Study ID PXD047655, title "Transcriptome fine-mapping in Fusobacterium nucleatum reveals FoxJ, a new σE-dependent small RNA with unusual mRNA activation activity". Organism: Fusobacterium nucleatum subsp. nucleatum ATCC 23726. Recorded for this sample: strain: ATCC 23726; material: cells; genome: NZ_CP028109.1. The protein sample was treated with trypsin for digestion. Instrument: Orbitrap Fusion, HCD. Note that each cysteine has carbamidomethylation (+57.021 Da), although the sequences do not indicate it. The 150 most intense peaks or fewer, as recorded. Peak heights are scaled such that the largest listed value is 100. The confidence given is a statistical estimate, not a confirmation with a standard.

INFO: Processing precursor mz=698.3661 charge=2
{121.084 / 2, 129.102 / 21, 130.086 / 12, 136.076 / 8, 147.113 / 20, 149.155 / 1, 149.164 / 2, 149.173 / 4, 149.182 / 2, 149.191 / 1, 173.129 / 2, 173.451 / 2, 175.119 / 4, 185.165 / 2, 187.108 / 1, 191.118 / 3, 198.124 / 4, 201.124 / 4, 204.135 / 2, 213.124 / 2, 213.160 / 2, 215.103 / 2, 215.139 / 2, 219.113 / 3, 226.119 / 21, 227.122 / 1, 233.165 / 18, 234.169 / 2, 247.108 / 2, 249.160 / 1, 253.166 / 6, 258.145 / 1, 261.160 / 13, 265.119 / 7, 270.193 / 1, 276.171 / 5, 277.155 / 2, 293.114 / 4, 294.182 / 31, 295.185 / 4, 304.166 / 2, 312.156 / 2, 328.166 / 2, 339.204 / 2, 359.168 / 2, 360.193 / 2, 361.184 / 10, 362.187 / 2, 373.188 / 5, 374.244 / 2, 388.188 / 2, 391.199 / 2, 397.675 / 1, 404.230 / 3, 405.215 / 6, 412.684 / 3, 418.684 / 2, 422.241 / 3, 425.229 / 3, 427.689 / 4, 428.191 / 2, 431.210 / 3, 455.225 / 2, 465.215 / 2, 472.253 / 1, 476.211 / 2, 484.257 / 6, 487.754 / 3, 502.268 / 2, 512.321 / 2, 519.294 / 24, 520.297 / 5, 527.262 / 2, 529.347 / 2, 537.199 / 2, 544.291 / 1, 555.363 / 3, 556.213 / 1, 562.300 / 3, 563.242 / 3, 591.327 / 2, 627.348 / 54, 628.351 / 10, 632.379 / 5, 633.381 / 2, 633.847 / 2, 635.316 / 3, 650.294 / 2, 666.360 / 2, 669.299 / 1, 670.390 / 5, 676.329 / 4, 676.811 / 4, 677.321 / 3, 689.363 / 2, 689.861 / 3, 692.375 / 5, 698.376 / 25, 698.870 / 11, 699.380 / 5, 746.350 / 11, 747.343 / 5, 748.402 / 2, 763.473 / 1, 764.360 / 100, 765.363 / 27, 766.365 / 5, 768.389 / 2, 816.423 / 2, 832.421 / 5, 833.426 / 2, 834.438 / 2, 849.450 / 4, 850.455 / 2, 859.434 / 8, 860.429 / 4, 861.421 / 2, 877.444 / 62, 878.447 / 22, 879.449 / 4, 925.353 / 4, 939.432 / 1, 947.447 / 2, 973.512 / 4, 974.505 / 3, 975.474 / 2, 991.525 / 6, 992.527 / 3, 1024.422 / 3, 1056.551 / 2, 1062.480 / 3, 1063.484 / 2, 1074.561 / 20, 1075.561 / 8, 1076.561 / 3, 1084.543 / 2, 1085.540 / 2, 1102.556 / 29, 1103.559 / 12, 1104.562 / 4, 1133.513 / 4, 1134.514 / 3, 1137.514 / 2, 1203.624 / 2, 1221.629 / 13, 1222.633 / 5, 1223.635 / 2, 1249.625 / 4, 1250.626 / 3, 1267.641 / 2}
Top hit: EYLRSDIPQFK
Chance of being right: 0.99
Modifications: none | Elemental formula: C64H98N16O19 | Bonds covered: 8 of 10 | Protein match: Large ribosomal subunit protein bL19 (rplS, Q8RG80) | Location: 12-22 | Organism: Fusobacterium nucleatum | Neutral mass: 1394.718 Da | Residues whose order the peaks leave open: L3-R4, S5-D6
Peak identities: 129.102 y1-H2O, 130.086 y1-NH3, 136.076 imm Y, 147.113 y1, 198.124 int PQ-CO, 226.119 int PQ, 227.122 int PQ+i, 265.119 a2, 270.193 int LR, 276.171 y2-H2O, 277.155 y2-NH3, 293.114 b2, 294.182 y2, 295.185 y2+i, 339.204 int IPQ, 359.168 int RSD, 373.188 int PQF, 388.188 b3-H2O, 404.230 y3-H2O, 405.215 y3-NH3, 422.241 y3, 472.253 int LRSD, 487.754 b8(2+), 502.268 y4-NH3, 519.294 y4, 520.297 y4+i, 544.291 b4-H2O, 562.300 b4, 632.379 y5, 633.381 y5+i, 633.847 y10(2+), 689.363 precursor-H2O(2+), 689.861 precursor-NH3(2+), 746.350 b6-H2O, 764.360 b6, 765.363 b6+i, 766.365 b6+2i, 816.423 y7-H2O, 849.450 a7, 850.455 a7+i, 859.434 b7-H2O, 860.429 b7-H2O+i, 877.444 b7, 878.447 b7+i, 879.449 b7+2i, 973.512 y8-NH3, 1074.561 a9, 1075.561 a9+i, 1076.561 a9+2i, 1084.543 b9-H2O, 1085.540 b9-H2O+i, 1102.556 b9, 1103.559 b9+i, 1104.562 b9+2i, 1221.629 a10, 1222.633 a10+i, 1223.635 a10+2i, 1249.625 b10, 1250.626 b10+i